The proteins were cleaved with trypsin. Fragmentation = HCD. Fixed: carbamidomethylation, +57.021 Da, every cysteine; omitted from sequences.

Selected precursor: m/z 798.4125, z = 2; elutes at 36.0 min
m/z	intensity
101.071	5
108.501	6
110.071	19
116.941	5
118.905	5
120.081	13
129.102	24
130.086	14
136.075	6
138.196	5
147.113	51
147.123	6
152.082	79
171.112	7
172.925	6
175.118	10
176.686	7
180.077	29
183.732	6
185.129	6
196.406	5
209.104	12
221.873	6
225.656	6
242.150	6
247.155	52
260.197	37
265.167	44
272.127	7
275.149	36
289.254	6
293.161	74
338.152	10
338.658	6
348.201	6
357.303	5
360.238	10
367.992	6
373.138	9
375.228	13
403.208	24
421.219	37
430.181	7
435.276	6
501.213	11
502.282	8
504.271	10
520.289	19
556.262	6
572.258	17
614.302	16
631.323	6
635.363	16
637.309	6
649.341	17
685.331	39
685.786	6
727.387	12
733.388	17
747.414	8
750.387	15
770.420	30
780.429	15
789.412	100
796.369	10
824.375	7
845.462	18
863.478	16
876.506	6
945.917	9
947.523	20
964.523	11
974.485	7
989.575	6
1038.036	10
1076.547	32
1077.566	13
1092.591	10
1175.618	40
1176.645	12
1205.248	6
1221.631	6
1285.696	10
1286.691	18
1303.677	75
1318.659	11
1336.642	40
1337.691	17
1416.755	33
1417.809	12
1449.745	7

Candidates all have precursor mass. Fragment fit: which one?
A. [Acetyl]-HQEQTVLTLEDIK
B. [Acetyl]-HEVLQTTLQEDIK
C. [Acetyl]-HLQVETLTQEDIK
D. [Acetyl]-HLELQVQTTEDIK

[Acetyl]-HLQVETLTQEDIK, listed as C.

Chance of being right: 99%
Ions assigned: 101.071 is imm. Q, 110.071 is imm. H, 129.102 is y1-H2O, 130.086 is y1-NH3, 147.113 is y1, 152.082 is a1, 180.077 is b1, 242.150 is int LQ, 260.197 is y2, 265.167 is a2, 275.149 is b2-H2O, 293.161 is b2, 373.138 is int QED, 375.228 is y3, 403.208 is b3-H2O, 421.219 is b3, 502.282 is b4-H2O, 504.271 is y4, 520.289 is b4, 631.323 is b5-H2O, 649.341 is b5, 750.387 is b6, 789.412 is precursor-H2O^2, 845.462 is b7-H2O, 863.478 is b7, 947.523 is y8, 964.523 is b8, 1076.547 is y9, 1175.618 is y10, 1221.631 is b10, 1303.677 is y11, 1336.642 is b11, 1416.755 is y12, 1449.745 is b12